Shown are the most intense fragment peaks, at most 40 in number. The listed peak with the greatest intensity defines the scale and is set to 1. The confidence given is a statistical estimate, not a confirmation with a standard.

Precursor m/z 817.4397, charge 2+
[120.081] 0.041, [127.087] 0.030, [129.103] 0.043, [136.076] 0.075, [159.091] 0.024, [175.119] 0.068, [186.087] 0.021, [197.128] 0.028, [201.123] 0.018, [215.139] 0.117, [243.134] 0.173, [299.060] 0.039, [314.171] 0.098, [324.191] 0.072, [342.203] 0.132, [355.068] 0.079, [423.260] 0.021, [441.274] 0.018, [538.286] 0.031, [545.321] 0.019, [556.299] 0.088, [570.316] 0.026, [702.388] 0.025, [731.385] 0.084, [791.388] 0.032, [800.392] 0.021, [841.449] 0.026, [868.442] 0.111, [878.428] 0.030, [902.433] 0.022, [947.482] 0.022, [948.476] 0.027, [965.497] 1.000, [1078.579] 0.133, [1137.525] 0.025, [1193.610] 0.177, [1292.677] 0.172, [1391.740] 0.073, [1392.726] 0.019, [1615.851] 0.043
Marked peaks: 965.497 is y8; 1193.610 is y10; 243.134 is b2; 1292.677 is y11; 1078.579 is y9; 342.203 is b3; 215.139 is a2; 868.442 is y7; 314.171 is int(VVD); 556.299 is b5; 731.385 is y6; 1391.740 is y12; 324.191 is b3-H2O; 175.119 is y1; 538.286 is b5-H2O; 948.476 is y8-NH3; 159.091 is Imm-W; 947.482 is y8-H2O; 423.260 is b4-H2O; 545.321 is y4; 441.274 is b4
Proposed sequence: EIVVDIPHGEAWLR (99%)
Mods: none
Formula: C75H116N20O21
Intensity explained: 81%
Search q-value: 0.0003
Observed mass: 1632.865 Da
Residues whose order the peaks leave open: E1-I2, G9-E10, A11-L13

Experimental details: Biological source: Enterobacter cloacae. Conditions of this sample: strain: ATCC 23355; material: cell lysate; extract: streptavidin enrichment of click-labelled proteins. The enzyme used for digestion was trypsin. For these measurements the instrument was Q Exactive Plus. Note that fragments of known charge are reported as if singly charged.